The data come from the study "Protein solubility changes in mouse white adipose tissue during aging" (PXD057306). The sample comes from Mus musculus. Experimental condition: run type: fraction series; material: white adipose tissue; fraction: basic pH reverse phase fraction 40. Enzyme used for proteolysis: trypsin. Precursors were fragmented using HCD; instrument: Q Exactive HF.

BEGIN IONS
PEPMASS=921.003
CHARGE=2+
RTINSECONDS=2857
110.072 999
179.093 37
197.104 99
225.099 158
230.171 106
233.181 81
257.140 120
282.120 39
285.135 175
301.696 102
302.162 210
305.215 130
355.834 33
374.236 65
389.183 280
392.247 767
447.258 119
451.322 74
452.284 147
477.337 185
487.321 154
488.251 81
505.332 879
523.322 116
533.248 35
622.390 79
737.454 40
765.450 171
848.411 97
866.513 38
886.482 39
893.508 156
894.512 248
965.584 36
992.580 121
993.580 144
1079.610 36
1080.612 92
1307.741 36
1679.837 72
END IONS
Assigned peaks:
| m/z | ion |
|---|---|
| 305.215 | cleaved tag |
| 451.322 | y1 |
| 452.284 | b1 |
| 523.322 | b2 |
| 622.390 | b3 |
| 886.482 | y6 |
Best candidate: [TMTpro]-FAVFGESSSSSK[TMTpro] (90%)
PTMs: a TMTpro tag on the N-terminus and a TMTpro tag on K12
Molecular formula: C70[13C]14H131N15[15N]4O26
Calculated monoisotopic mass: 1839.9864 Da
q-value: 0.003
Taxon: Mus musculus